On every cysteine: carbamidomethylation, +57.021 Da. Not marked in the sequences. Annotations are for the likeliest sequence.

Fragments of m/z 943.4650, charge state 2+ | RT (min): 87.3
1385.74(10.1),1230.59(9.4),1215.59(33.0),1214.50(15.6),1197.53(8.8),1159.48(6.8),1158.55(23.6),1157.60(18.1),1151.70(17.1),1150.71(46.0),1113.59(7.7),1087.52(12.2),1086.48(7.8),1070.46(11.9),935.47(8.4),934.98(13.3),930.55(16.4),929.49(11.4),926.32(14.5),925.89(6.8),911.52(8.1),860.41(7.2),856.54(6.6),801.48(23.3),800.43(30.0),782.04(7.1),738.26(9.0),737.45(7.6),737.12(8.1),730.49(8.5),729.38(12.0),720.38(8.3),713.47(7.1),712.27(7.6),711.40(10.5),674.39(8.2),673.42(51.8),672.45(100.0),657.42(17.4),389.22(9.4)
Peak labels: {"y_3 +TLR": 389.22, "y_6 +PGE": 672.45, "y_7 +Q": 800.43, "y_8 +E": 929.49, "y_10 +DL": 1157.60, "b_7": 729.38, "b_10 +DLE": 1086.48, "b_11 +Q": 1214.50, "y_8-H2O": 911.52, "b_7-H2O": 711.40, "b_11-NH3": 1197.53, "y_6 M+1": 673.42}
Potential peptides:
- EVMAANLDLEQPGETLR - 0.90
Share of listed intensity explained: 44% | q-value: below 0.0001

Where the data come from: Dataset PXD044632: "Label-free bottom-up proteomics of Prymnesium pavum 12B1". The sample analysed here came from Prymnesium parvum. Experimental condition: strain: 12B1; material: lyophilized cell pellet; extract: tryptic peptides (urea/SDS lysate). Proteolysis: trypsin. The spectra come from Orbitrap Fusion, and fragmentation was by CID. Expect fragment mass errors of up to 0.5 m/z.